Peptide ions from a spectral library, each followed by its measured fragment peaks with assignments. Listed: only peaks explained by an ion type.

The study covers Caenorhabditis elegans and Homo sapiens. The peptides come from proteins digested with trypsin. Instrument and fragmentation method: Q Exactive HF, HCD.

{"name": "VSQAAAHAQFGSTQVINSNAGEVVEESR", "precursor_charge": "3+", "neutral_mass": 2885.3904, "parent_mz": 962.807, "masses": [1502.757, 1483.719, 1403.680, 1386.647, 1384.643, 1366.647, 1290.594, 1273.579, 1256.587, 1238.572, 1176.549, 1155.556, 1138.538, 1137.532, 1089.515, 1068.507, 1011.504, 975.475, 904.435, 864.435, 847.405, 742.869, 742.366, 736.372, 718.375, 692.830, 684.326, 683.822, 665.334, 619.304, 569.275, 520.238, 432.719, 391.193, 386.201, 329.184, 315.168, 297.156, 287.132, 286.142, 262.150, 258.110, 252.109, 230.113, 228.134, 216.099, 209.102, 202.082, 200.141, 200.103], "heights": [11, 23, 49, 25, 26, 9, 100, 30, 11, 10, 52, 12, 9, 7, 36, 15, 25, 41, 69, 35, 12, 15, 11, 17, 39, 22, 10, 8, 18, 47, 7, 36, 8, 28, 9, 6, 13, 12, 7, 6, 45, 6, 11, 24, 18, 9, 6, 17, 7, 8], "assignment": ["y14", "b15", "y13", "y13-NH3", "b14", "b14-H2O", "y12", "y12-NH3", "b13", "b13-H2O", "y11", "b12", "b12-NH3", "b12-H2O", "y10", "b11", "b10", "y9", "y8", "b9", "y7", "y14-H2O²⁺", "b15²⁺", "b8", "y6", "b14²⁺", "b14-NH3²⁺", "b14-H2O²⁺", "b7", "y5", "b12-H2O²⁺", "y4", "b9²⁺", "y3", "b4", "int. TQV", "b3", "b3-H2O", "int. SQA", "int. GEV", "y2", "int. AGE", "y4-NH3²⁺", "int. TQ", "int. QV", "int. SQ", "int. AH", "int. NS", "int. QV-CO", "int. QA"]}
Probability correct: 99%

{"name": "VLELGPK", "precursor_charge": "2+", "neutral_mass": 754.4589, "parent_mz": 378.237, "masses": [656.399, 543.316, 525.304, 414.272, 342.201, 301.187, 244.166, 243.135, 226.155, 215.139, 213.159, 185.165, 155.081, 147.113, 130.086, 129.102, 127.087, 102.055, 86.097, 84.081, 84.045, 72.081, 70.066], "heights": [12, 15, 3, 7, 2, 15, 11, 2, 3, 2, 5, 22, 3, 18, 9, 21, 3, 5, 100, 19, 8, 54, 22], "assignment": ["y6", "y5", "y5-H2O", "y4", "b3", "y3", "y2", "int. LE", "y2-H2O", "int. LE-CO", "b2", "a2", "int. GP", "y1", "y1-NH3", "y1-H2O", "int. GP-CO", "imm(E)", "imm(L/I)", "imm(K-NH3)", "imm(E-H2O)", "imm(V)", "imm(P)"]}
Probability correct: 99%

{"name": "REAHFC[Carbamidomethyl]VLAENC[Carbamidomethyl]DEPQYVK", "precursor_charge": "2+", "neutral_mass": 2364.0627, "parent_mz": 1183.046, "masses": [1956.803, 1731.722, 1714.686, 1703.728, 1602.675, 1585.647, 1465.649, 1353.573, 1352.563, 1327.621, 1281.545, 1213.579, 1196.573, 1185.582, 1174.535, 1174.034, 1152.495, 1109.996, 1101.492, 1096.495, 1084.538, 1060.451, 1056.535, 1051.940, 1038.452, 1013.499, 996.465, 985.498, 978.924, 970.409, 969.928, 914.892, 900.415, 872.422, 866.369, 857.860, 801.841, 801.341, 793.323, 763.401, 745.390, 641.316, 634.357, 613.320, 537.306, 519.153, 518.224, 494.248, 488.250, 409.245, 389.182, 357.187, 292.127, 286.151, 264.136, 246.182, 226.119, 198.124], "heights": [14, 95, 12, 20, 87, 9, 9, 11, 9, 12, 6, 36, 5, 5, 38, 6, 15, 20, 4, 6, 25, 27, 9, 8, 13, 41, 5, 15, 46, 12, 4, 16, 23, 19, 50, 8, 25, 7, 5, 32, 21, 23, 100, 7, 6, 9, 5, 25, 23, 41, 52, 11, 5, 11, 3, 10, 61, 6], "assignment": ["b16", "b14", "b14-NH3", "a14", "b13", "b13-NH3", "y12", "y11+i", "y11", "b11", "y10", "b10", "b10-NH3", "a10", "precursor-NH3²⁺", "precursor-H2O²⁺", "y9", "b18²⁺", "b18-NH3²⁺", "y18-NH3²⁺", "b9", "b17²⁺", "a9", "b17-NH3²⁺", "y8", "b8", "b8-NH3", "a8", "b16²⁺", "b16-NH3²⁺", "b16-H2O²⁺", "b15²⁺", "b7", "a7", "b14²⁺", "b14-NH3²⁺", "b13²⁺", "b6", "b13-NH3²⁺", "y6", "y6-H2O", "b5", "y5", "a5", "y4", "int. ENC[Carbamidomethyl]D", "int. EPQY", "b4", "int. PQYV", "y3", "int. PQY", "b3", "int. QY", "b2", "int. QY-CO", "y2", "int. PQ", "int. PQ-CO"]}
Probability correct: 99%